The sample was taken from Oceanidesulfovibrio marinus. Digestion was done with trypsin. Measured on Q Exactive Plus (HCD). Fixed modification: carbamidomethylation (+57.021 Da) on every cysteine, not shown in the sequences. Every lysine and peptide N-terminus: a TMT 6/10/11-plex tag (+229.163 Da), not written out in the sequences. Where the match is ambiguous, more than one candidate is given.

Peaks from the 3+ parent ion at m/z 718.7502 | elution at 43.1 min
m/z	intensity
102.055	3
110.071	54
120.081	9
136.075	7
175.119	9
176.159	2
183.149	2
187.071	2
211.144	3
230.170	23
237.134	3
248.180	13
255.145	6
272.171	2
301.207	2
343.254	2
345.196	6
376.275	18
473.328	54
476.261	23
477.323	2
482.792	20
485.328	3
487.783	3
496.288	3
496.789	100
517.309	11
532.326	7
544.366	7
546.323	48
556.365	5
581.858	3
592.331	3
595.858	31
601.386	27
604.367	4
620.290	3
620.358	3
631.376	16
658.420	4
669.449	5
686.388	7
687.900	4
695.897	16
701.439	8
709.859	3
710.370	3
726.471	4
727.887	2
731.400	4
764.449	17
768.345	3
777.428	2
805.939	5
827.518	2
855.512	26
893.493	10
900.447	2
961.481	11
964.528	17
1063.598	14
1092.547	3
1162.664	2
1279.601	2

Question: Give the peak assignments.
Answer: 102.06 imm. E; 110.07 imm. H; 136.08 imm. Y; 187.07 internal GE; 230.17 cleaved tag; 237.13 internal HV; 301.21 b1; 376.28 y1; 473.33 y2; 485.33 b3; 487.78 b8-H2O++; 496.79 b8++; 544.37 y3; 546.32 b9++; 556.37 b4; 595.86 b10++; 601.39 y4; 631.38 b11++; 669.45 b5; 695.90 b12++; 726.47 b6; 764.45 y5; 777.43 b13++; 805.94 b14++; 827.52 a7; 855.51 b7; 893.49 y6; 964.53 y7; 1063.60 y8; 1162.66 y9

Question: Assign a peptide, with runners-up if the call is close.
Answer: AAIALGEHVVAEYGAPK [high, 99%]

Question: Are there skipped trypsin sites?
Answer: No.

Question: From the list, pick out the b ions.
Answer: b1, b3, b4, b5, b6, b7, b8, b9, b10, b11, b12, b13 and b14.

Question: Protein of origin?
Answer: 23S rRNA (Uracil(1939)-C(5))-methyltransferase RlmD (rlmD, A0ABX6NH68), residues 260 to 276 (other genes whose proteins hold it: 1).